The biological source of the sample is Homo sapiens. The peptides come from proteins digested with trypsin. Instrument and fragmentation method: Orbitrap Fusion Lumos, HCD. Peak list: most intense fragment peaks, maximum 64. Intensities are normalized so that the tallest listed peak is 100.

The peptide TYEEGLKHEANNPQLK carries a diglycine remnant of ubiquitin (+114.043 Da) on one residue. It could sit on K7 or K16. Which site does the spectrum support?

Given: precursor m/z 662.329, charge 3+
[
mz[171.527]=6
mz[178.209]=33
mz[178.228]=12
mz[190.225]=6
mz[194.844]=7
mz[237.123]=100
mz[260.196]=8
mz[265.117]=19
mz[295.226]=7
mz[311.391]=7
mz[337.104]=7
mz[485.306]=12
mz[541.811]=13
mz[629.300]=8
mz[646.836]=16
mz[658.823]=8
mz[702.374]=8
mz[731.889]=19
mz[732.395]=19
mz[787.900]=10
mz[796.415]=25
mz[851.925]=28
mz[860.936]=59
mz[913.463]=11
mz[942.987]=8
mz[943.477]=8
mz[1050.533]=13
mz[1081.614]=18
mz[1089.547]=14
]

Placement on K7 fits y4 at 485.306, y8 at 913.463 and y9 at 1050.533; placement on K16 does not. Localized to K7: TYEEGLK[GG]HEANNPQLK.

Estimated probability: 99%
Assignments:
237.123,a2
860.936,y14²⁺
851.925,y14-H2O²⁺
796.415,y13²⁺
732.395,y12²⁺ isotope
265.117,b2
731.889,y12²⁺
646.836,y10²⁺
1050.533,y9
485.306,y4
913.463,y8
787.900,y13-NH3²⁺
260.196,y2